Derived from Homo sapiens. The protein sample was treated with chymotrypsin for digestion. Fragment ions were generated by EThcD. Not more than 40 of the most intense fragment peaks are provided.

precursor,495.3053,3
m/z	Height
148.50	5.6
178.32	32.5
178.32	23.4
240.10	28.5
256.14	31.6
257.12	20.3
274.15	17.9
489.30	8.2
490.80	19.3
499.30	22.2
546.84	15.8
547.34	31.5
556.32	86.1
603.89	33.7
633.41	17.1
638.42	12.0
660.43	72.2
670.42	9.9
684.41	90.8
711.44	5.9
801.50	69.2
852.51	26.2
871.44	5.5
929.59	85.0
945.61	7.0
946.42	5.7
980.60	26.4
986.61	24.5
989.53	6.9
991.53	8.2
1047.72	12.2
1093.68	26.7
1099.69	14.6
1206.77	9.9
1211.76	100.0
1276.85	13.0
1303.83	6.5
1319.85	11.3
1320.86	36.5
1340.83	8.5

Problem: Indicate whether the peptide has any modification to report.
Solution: No, none to report.

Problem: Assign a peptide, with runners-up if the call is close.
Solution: QQKPGKAPKLLIY - confident

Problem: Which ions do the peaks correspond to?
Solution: 240.10 (b2-NH3); 257.12 (b2); 274.15 (c2); 489.30 (precursor-H2O+++); 490.80 (c9++); 499.30 (c4); 547.34 (c10++); 556.32 (c5); 603.89 (c11++); 633.41 (z5); 660.43 (c12++); 670.42 (z12++); 684.41 (c6); 801.50 (z7); 852.51 (c8); 929.59 (z8); 945.61 (y8); 980.60 (c9); 986.61 (z9); 1093.68 (c10); 1099.69 (y10); 1206.77 (c11); 1211.76 (z11); 1319.85 (c12); 1340.83 (z12+H)

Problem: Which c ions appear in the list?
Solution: c2, c4, c5, c6, c8, c9, c10, c11 and c12.

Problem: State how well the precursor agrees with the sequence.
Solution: Theoretical m/z 495.3047; mass error +1.2 ppm.